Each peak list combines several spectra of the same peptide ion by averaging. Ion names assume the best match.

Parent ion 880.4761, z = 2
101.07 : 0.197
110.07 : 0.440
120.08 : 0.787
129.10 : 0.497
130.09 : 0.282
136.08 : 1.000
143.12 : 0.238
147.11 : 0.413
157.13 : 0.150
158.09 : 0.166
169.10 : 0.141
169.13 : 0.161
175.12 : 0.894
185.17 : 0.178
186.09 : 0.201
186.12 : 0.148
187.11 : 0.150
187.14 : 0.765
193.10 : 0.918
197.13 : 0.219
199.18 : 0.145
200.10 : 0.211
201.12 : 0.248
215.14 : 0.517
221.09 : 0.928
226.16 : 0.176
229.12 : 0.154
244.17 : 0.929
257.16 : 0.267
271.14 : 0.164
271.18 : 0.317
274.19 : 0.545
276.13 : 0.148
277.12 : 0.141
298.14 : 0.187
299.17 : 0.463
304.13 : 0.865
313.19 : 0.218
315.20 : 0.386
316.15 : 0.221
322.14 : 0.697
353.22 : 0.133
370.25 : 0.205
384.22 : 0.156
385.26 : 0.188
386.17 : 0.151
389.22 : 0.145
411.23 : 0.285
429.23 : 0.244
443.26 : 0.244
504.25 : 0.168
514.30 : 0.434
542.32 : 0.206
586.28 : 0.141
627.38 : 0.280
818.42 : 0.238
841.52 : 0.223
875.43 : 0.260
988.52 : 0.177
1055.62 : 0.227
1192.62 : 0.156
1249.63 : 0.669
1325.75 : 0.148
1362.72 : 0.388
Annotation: 175.12 = y1, 504.25 = y6, 818.42 = y9, 875.43 = y10, 988.52 = y11, 1192.62 = y13, 1249.63 = y14, 1362.72 = y15, 299.17 = b4, 158.09 = y1-NH3, 586.28 = y7-NH3, 143.12 = a2, 271.18 = a4, 186.09 = internal GGA, 271.14 = internal VGGG, 120.08 = immonium F
Peptide call: IGGAVLGGFLGNTVGGGTGR
Confidence: strong
Modifications: none
Share of listed intensity explained: 25%
Backbone bonds with an ion: 9 of 19
Protein: Outer membrane lipoprotein SlyB (slyB, P0A905)
Position in protein: 65-84
Probably co-isolated: GYTLGNVDVTIIAQAPK/2 at m/z 880.48, with 147.11 = y1, 221.09 = b2, 244.17 = y2, 315.20 = y3, 322.14 = b3, 443.26 = y4, 514.30 = y5, 627.38 = y6, 841.52 = y8, 1055.62 = y10, 1325.75 = y13

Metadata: Taxonomy: Escherichia coli. How were the ions fragmented? By HCD.